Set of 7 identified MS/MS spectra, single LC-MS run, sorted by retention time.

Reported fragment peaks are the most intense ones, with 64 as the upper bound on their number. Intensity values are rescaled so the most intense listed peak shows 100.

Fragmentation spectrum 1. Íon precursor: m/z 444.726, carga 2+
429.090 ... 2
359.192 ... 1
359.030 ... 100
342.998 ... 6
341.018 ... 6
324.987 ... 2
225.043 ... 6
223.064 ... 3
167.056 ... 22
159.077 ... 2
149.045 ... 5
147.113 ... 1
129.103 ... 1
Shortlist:
1) DAK(gg)TPDK: highly likely
Annotation:
429.090 ... 2 <unassigned>
359.192 ... 1 <y3>
359.030 ... 100 <unassigned>
342.998 ... 6 <unassigned>
341.018 ... 6 <unassigned>
324.987 ... 2 <unassigned>
225.043 ... 6 <unassigned>
223.064 ... 3 <unassigned>
167.056 ... 22 <unassigned>
159.077 ... 2 <a2>
149.045 ... 5 <unassigned>
147.113 ... 1 <y1>
129.103 ... 1 <y1-H2O>

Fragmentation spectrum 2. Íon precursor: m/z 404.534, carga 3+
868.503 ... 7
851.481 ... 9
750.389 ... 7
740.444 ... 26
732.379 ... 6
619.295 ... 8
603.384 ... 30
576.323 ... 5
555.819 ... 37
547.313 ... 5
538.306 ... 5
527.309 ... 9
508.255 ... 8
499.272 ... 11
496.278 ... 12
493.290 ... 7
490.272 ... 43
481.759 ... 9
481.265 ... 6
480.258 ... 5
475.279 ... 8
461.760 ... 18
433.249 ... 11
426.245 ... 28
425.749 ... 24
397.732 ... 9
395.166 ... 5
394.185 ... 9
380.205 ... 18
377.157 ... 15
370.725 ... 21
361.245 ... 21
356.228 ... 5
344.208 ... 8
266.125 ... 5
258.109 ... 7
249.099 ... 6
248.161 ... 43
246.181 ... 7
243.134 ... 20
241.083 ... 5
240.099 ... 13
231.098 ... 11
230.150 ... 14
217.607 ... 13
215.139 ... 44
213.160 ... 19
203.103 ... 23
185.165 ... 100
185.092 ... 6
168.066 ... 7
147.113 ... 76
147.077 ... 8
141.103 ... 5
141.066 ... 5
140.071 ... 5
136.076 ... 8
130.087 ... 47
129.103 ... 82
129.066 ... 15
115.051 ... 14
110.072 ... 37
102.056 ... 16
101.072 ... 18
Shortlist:
1) TEADGK(gg)SYVK: highly likely
Annotation:
868.503 ... 7 <unassigned>
851.481 ... 9 <unassigned>
750.389 ... 7 <unassigned>
740.444 ... 26 <unassigned>
732.379 ... 6 <unassigned>
619.295 ... 8 <unassigned>
603.384 ... 30 <unassigned>
576.323 ... 5 <unassigned>
555.819 ... 37 <unassigned>
547.313 ... 5 <unassigned>
538.306 ... 5 <unassigned>
527.309 ... 9 <unassigned>
508.255 ... 8 <unassigned>
499.272 ... 11 <unassigned>
496.278 ... 12 <y4>
493.290 ... 7 <unassigned>
490.272 ... 43 <unassigned>
481.759 ... 9 <unassigned>
481.265 ... 6 <unassigned>
480.258 ... 5 <unassigned>
475.279 ... 8 <unassigned>
461.760 ... 18 <unassigned>
433.249 ... 11 <unassigned>
426.245 ... 28 <unassigned>
425.749 ... 24 <unassigned>
397.732 ... 9 <unassigned>
395.166 ... 5 <unassigned>
394.185 ... 9 <unassigned>
380.205 ... 18 <unassigned>
377.157 ... 15 <unassigned>
370.725 ... 21 <unassigned>
361.245 ... 21 <unassigned>
356.228 ... 5 <unassigned>
344.208 ... 8 <unassigned>
266.125 ... 5 <unassigned>
258.109 ... 7 <unassigned>
249.099 ... 6 <unassigned>
248.161 ... 43 <unassigned>
246.181 ... 7 <y2>
243.134 ... 20 <unassigned>
241.083 ... 5 <unassigned>
240.099 ... 13 <unassigned>
231.098 ... 11 <b2>
230.150 ... 14 <unassigned>
217.607 ... 13 <unassigned>
215.139 ... 44 <unassigned>
213.160 ... 19 <unassigned>
203.103 ... 23 <a2>
185.165 ... 100 <unassigned>
185.092 ... 6 <unassigned>
168.066 ... 7 <unassigned>
147.113 ... 76 <y1>
147.077 ... 8 <unassigned>
141.103 ... 5 <unassigned>
141.066 ... 5 <unassigned>
140.071 ... 5 <unassigned>
136.076 ... 8 <immonium Y>
130.087 ... 47 <y1-NH3>
129.103 ... 82 <y1-H2O>
129.066 ... 15 <unassigned>
115.051 ... 14 <unassigned>
110.072 ... 37 <unassigned>
102.056 ... 16 <immonium E>
101.072 ... 18 <unassigned>

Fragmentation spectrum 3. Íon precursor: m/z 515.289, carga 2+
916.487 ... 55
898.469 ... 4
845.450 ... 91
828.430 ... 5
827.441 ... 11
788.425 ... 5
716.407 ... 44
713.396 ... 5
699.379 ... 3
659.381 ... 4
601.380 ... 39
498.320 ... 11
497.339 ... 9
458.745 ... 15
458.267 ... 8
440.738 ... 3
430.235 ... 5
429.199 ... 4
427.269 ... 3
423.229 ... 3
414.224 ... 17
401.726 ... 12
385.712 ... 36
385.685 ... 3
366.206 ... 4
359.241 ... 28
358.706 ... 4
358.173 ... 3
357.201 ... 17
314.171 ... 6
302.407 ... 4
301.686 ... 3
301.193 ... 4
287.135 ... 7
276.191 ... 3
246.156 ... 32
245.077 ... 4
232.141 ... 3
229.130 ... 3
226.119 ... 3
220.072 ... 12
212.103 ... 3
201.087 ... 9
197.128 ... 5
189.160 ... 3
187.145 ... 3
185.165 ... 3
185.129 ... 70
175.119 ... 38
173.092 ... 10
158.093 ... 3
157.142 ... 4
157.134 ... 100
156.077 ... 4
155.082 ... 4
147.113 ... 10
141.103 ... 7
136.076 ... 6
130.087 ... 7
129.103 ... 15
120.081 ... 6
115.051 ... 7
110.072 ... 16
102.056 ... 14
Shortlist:
1) LAEDK(gg)LAR: almost certain
Annotation:
916.487 ... 55 <y7>
898.469 ... 4 <y7-H2O>
845.450 ... 91 <y6>
828.430 ... 5 <y6-NH3>
827.441 ... 11 <y6-H2O>
788.425 ... 5 <unassigned>
716.407 ... 44 <y5>
713.396 ... 5 <unassigned>
699.379 ... 3 <y5-NH3>
659.381 ... 4 <unassigned>
601.380 ... 39 <y4>
498.320 ... 11 <unassigned>
497.339 ... 9 <unassigned>
458.745 ... 15 <y7++>
458.267 ... 8 <unassigned>
440.738 ... 3 <unassigned>
430.235 ... 5 <unassigned>
429.199 ... 4 <b4>
427.269 ... 3 <internal K(gg)LA>
423.229 ... 3 <y6++>
414.224 ... 17 <y6-H2O++>
401.726 ... 12 <unassigned>
385.712 ... 36 <unassigned>
385.685 ... 3 <unassigned>
366.206 ... 4 <unassigned>
359.241 ... 28 <y3>
358.706 ... 4 <y5++>
358.173 ... 3 <internal DK(gg)>
357.201 ... 17 <unassigned>
314.171 ... 6 <b3>
302.407 ... 4 <unassigned>
301.686 ... 3 <unassigned>
301.193 ... 4 <y4++>
287.135 ... 7 <unassigned>
276.191 ... 3 <unassigned>
246.156 ... 32 <y2>
245.077 ... 4 <internal ED>
232.141 ... 3 <unassigned>
229.130 ... 3 <y2-NH3>
226.119 ... 3 <unassigned>
220.072 ... 12 <unassigned>
212.103 ... 3 <unassigned>
201.087 ... 9 <internal AE>
197.128 ... 5 <unassigned>
189.160 ... 3 <unassigned>
187.145 ... 3 <unassigned>
185.165 ... 3 <unassigned>
185.129 ... 70 <b2>
175.119 ... 38 <y1>
173.092 ... 10 <internal AE-CO>
158.093 ... 3 <y1-NH3>
157.142 ... 4 <unassigned>
157.134 ... 100 <a2>
156.077 ... 4 <unassigned>
155.082 ... 4 <unassigned>
147.113 ... 10 <unassigned>
141.103 ... 7 <unassigned>
136.076 ... 6 <unassigned>
130.087 ... 7 <unassigned>
129.103 ... 15 <unassigned>
120.081 ... 6 <unassigned>
115.051 ... 7 <unassigned>
110.072 ... 16 <unassigned>
102.056 ... 14 <immonium E>

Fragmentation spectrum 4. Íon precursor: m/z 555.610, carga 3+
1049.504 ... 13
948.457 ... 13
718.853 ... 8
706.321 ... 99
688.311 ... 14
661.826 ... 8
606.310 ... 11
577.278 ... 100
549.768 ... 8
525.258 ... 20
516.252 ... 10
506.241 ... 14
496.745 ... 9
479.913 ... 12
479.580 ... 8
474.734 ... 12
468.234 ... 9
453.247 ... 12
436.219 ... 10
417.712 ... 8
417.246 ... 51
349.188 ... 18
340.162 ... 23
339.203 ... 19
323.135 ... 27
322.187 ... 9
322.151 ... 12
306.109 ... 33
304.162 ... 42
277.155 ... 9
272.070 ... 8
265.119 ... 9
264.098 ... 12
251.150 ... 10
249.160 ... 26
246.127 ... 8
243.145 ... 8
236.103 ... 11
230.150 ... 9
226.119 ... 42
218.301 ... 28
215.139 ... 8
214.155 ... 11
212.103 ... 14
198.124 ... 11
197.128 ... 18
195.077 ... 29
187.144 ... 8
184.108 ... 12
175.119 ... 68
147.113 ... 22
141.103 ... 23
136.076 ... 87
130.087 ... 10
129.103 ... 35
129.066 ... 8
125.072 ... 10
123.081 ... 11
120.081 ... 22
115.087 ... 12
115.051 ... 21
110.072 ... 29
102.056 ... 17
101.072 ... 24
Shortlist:
1) NPQLYTK(gg)EC(cam)LER: almost certain
Annotation:
1049.504 ... 13 <y7>
948.457 ... 13 <y6>
718.853 ... 8 <y10-NH3++>
706.321 ... 99 <y5>
688.311 ... 14 <y5-H2O>
661.826 ... 8 <unassigned>
606.310 ... 11 <unassigned>
577.278 ... 100 <y4>
549.768 ... 8 <unassigned>
525.258 ... 20 <y7++>
516.252 ... 10 <y7-H2O++>
506.241 ... 14 <unassigned>
496.745 ... 9 <unassigned>
479.913 ... 12 <unassigned>
479.580 ... 8 <unassigned>
474.734 ... 12 <y6++>
468.234 ... 9 <unassigned>
453.247 ... 12 <b4>
436.219 ... 10 <b4-NH3>
417.712 ... 8 <unassigned>
417.246 ... 51 <y3>
349.188 ... 18 <unassigned>
340.162 ... 23 <b3>
339.203 ... 19 <internal PQL>
323.135 ... 27 <b3-NH3>
322.187 ... 9 <unassigned>
322.151 ... 12 <b3-H2O>
306.109 ... 33 <unassigned>
304.162 ... 42 <y2>
277.155 ... 9 <internal LY>
272.070 ... 8 <unassigned>
265.119 ... 9 <internal YT>
264.098 ... 12 <unassigned>
251.150 ... 10 <unassigned>
249.160 ... 26 <internal LY-CO>
246.127 ... 8 <unassigned>
243.145 ... 8 <unassigned>
236.103 ... 11 <unassigned>
230.150 ... 9 <unassigned>
226.119 ... 42 <internal PQ>
218.301 ... 28 <unassigned>
215.139 ... 8 <unassigned>
214.155 ... 11 <unassigned>
212.103 ... 14 <b2>
198.124 ... 11 <internal PQ-CO>
197.128 ... 18 <unassigned>
195.077 ... 29 <b2-NH3>
187.144 ... 8 <unassigned>
184.108 ... 12 <a2>
175.119 ... 68 <y1>
147.113 ... 22 <unassigned>
141.103 ... 23 <unassigned>
136.076 ... 87 <immonium Y>
130.087 ... 10 <unassigned>
129.103 ... 35 <unassigned>
129.066 ... 8 <unassigned>
125.072 ... 10 <unassigned>
123.081 ... 11 <unassigned>
120.081 ... 22 <unassigned>
115.087 ... 12 <unassigned>
115.051 ... 21 <unassigned>
110.072 ... 29 <unassigned>
102.056 ... 17 <immonium E>
101.072 ... 24 <immonium Q>

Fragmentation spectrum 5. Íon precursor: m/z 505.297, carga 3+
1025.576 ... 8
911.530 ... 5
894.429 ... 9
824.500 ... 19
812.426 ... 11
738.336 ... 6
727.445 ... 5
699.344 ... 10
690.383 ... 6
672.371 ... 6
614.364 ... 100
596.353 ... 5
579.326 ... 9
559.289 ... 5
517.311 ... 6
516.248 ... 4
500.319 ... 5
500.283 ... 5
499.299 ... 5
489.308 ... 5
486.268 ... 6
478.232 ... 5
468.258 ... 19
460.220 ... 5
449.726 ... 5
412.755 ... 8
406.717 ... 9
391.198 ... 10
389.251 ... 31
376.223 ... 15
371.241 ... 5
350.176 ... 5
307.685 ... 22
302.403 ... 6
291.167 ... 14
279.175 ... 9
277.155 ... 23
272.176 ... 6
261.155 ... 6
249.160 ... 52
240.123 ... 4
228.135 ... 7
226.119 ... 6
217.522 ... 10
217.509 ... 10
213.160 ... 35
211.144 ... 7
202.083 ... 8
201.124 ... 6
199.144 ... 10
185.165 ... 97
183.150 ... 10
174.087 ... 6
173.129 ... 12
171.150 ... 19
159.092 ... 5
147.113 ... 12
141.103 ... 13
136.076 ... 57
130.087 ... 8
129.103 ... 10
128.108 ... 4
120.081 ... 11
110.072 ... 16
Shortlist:
1) VIYINSPLPQK(gg)K: almost certain
Annotation:
1025.576 ... 8 <y8>
911.530 ... 5 <y7>
894.429 ... 9 <unassigned>
824.500 ... 19 <y6>
812.426 ... 11 <unassigned>
738.336 ... 6 <unassigned>
727.445 ... 5 <y5>
699.344 ... 10 <unassigned>
690.383 ... 6 <b6>
672.371 ... 6 <b6-H2O>
614.364 ... 100 <y4>
596.353 ... 5 <y4-H2O>
579.326 ... 9 <unassigned>
559.289 ... 5 <unassigned>
517.311 ... 6 <y3>
516.248 ... 4 <unassigned>
500.319 ... 5 <unassigned>
500.283 ... 5 <y3-NH3>
499.299 ... 5 <y3-H2O>
489.308 ... 5 <b4>
486.268 ... 6 <unassigned>
478.232 ... 5 <internal YINS>
468.258 ... 19 <internal PQK(gg)>
460.220 ... 5 <unassigned>
449.726 ... 5 <unassigned>
412.755 ... 8 <y6++>
406.717 ... 9 <unassigned>
391.198 ... 10 <internal YIN>
389.251 ... 31 <y2>
376.223 ... 15 <b3>
371.241 ... 5 <y2-H2O>
350.176 ... 5 <unassigned>
307.685 ... 22 <y4++>
302.403 ... 6 <unassigned>
291.167 ... 14 <unassigned>
279.175 ... 9 <unassigned>
277.155 ... 23 <internal IY>
272.176 ... 6 <unassigned>
261.155 ... 6 <unassigned>
249.160 ... 52 <internal IY-CO>
240.123 ... 4 <unassigned>
228.135 ... 7 <internal IN>
226.119 ... 6 <internal PQ>
217.522 ... 10 <unassigned>
217.509 ... 10 <unassigned>
213.160 ... 35 <b2>
211.144 ... 7 <internal PL>
202.083 ... 8 <internal NS>
201.124 ... 6 <unassigned>
199.144 ... 10 <unassigned>
185.165 ... 97 <a2>
183.150 ... 10 <internal PL-CO>
174.087 ... 6 <internal NS-CO>
173.129 ... 12 <unassigned>
171.150 ... 19 <unassigned>
159.092 ... 5 <unassigned>
147.113 ... 12 <y1>
141.103 ... 13 <unassigned>
136.076 ... 57 <immonium Y>
130.087 ... 8 <y1-NH3>
129.103 ... 10 <y1-H2O>
128.108 ... 4 <unassigned>
120.081 ... 11 <unassigned>
110.072 ... 16 <unassigned>

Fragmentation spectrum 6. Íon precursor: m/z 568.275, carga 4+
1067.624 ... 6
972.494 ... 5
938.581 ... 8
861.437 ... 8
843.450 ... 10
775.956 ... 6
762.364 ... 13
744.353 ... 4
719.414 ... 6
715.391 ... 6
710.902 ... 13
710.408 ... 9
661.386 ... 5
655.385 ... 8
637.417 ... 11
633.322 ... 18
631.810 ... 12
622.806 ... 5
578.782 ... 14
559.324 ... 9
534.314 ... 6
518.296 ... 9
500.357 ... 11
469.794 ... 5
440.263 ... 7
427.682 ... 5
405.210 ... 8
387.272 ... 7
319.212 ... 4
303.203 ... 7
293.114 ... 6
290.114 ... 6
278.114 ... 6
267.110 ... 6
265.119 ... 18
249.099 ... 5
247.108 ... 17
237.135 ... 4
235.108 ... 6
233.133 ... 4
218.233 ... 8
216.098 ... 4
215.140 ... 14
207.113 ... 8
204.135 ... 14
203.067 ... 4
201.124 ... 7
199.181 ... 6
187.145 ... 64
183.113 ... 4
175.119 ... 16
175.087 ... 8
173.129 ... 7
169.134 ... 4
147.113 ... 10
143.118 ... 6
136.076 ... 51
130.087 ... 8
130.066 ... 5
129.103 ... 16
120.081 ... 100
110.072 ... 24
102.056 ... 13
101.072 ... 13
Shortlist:
1) EHGPESGK(gg)ALAAM(ox)VEDLTER: highly likely
Annotation:
1067.624 ... 6 <unassigned>
972.494 ... 5 <unassigned>
938.581 ... 8 <unassigned>
861.437 ... 8 <y7>
843.450 ... 10 <unassigned>
775.956 ... 6 <unassigned>
762.364 ... 13 <y6>
744.353 ... 4 <y6-H2O>
719.414 ... 6 <unassigned>
715.391 ... 6 <unassigned>
710.902 ... 13 <unassigned>
710.408 ... 9 <unassigned>
661.386 ... 5 <unassigned>
655.385 ... 8 <unassigned>
637.417 ... 11 <unassigned>
633.322 ... 18 <y5>
631.810 ... 12 <b12++>
622.806 ... 5 <b12-H2O++>
578.782 ... 14 <unassigned>
559.324 ... 9 <unassigned>
534.314 ... 6 <unassigned>
518.296 ... 9 <y4>
500.357 ... 11 <unassigned>
469.794 ... 5 <unassigned>
440.263 ... 7 <unassigned>
427.682 ... 5 <unassigned>
405.210 ... 8 <y3>
387.272 ... 7 <unassigned>
319.212 ... 4 <unassigned>
303.203 ... 7 <unassigned>
293.114 ... 6 <unassigned>
290.114 ... 6 <unassigned>
278.114 ... 6 <unassigned>
267.110 ... 6 <b2>
265.119 ... 18 <unassigned>
249.099 ... 5 <b2-H2O>
247.108 ... 17 <unassigned>
237.135 ... 4 <unassigned>
235.108 ... 6 <unassigned>
233.133 ... 4 <unassigned>
218.233 ... 8 <unassigned>
216.098 ... 4 <unassigned>
215.140 ... 14 <unassigned>
207.113 ... 8 <unassigned>
204.135 ... 14 <unassigned>
203.067 ... 4 <unassigned>
201.124 ... 7 <unassigned>
199.181 ... 6 <unassigned>
187.145 ... 64 <unassigned>
183.113 ... 4 <unassigned>
175.119 ... 16 <y1>
175.087 ... 8 <unassigned>
173.129 ... 7 <unassigned>
169.134 ... 4 <unassigned>
147.113 ... 10 <unassigned>
143.118 ... 6 <unassigned>
136.076 ... 51 <unassigned>
130.087 ... 8 <unassigned>
130.066 ... 5 <unassigned>
129.103 ... 16 <unassigned>
120.081 ... 100 <unassigned>
110.072 ... 24 <immonium H>
102.056 ... 13 <a1>
101.072 ... 13 <unassigned>

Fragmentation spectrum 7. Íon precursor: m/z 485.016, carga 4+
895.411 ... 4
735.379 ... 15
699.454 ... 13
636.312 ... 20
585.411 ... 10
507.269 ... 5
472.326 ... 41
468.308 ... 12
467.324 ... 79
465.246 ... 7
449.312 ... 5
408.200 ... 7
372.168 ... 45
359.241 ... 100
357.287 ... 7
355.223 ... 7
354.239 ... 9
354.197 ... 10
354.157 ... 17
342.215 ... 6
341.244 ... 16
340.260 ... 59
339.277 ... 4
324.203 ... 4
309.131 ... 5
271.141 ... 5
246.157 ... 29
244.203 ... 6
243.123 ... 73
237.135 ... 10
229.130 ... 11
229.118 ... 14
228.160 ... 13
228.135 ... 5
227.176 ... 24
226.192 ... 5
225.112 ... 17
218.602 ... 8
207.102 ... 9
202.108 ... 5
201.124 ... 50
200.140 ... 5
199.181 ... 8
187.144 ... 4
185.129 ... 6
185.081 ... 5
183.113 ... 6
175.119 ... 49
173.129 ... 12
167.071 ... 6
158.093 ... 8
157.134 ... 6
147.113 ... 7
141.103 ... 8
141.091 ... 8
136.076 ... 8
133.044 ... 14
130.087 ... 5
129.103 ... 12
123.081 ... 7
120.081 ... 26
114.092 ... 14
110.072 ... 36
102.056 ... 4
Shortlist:
1) DLVHGNVC(cam)TK(gg)NLLLAR: almost certain
Annotation:
895.411 ... 4 <b8>
735.379 ... 15 <b7>
699.454 ... 13 <y6>
636.312 ... 20 <b6>
585.411 ... 10 <y5>
507.269 ... 5 <unassigned>
472.326 ... 41 <y4>
468.308 ... 12 <unassigned>
467.324 ... 79 <unassigned>
465.246 ... 7 <b4>
449.312 ... 5 <unassigned>
408.200 ... 7 <internal VHGN>
372.168 ... 45 <unassigned>
359.241 ... 100 <y3>
357.287 ... 7 <unassigned>
355.223 ... 7 <unassigned>
354.239 ... 9 <unassigned>
354.197 ... 10 <unassigned>
354.157 ... 17 <unassigned>
342.215 ... 6 <y3-NH3>
341.244 ... 16 <unassigned>
340.260 ... 59 <internal LLL>
339.277 ... 4 <unassigned>
324.203 ... 4 <unassigned>
309.131 ... 5 <internal HGN>
271.141 ... 5 <internal GNV>
246.157 ... 29 <y2>
244.203 ... 6 <unassigned>
243.123 ... 73 <unassigned>
237.135 ... 10 <unassigned>
229.130 ... 11 <y2-NH3>
229.118 ... 14 <b2>
228.160 ... 13 <unassigned>
228.135 ... 5 <unassigned>
227.176 ... 24 <unassigned>
226.192 ... 5 <unassigned>
225.112 ... 17 <unassigned>
218.602 ... 8 <unassigned>
207.102 ... 9 <unassigned>
202.108 ... 5 <unassigned>
201.124 ... 50 <a2>
200.140 ... 5 <unassigned>
199.181 ... 8 <unassigned>
187.144 ... 4 <unassigned>
185.129 ... 6 <unassigned>
185.081 ... 5 <unassigned>
183.113 ... 6 <unassigned>
175.119 ... 49 <y1>
173.129 ... 12 <unassigned>
167.071 ... 6 <unassigned>
158.093 ... 8 <y1-NH3>
157.134 ... 6 <unassigned>
147.113 ... 7 <unassigned>
141.103 ... 8 <unassigned>
141.091 ... 8 <unassigned>
136.076 ... 8 <unassigned>
133.044 ... 14 <immonium C(cam)>
130.087 ... 5 <unassigned>
129.103 ... 12 <unassigned>
123.081 ... 7 <unassigned>
120.081 ... 26 <unassigned>
114.092 ... 14 <unassigned>
110.072 ... 36 <immonium H>
102.056 ... 4 <unassigned>

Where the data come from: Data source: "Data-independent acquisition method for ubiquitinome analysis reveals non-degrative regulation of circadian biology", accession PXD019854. Organism(s): Homo sapiens. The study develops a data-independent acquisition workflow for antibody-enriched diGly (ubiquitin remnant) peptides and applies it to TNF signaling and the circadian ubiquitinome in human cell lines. Peptides were generated by digestion with trypsin. Instrument: Q Exactive; fragmentation: HCD.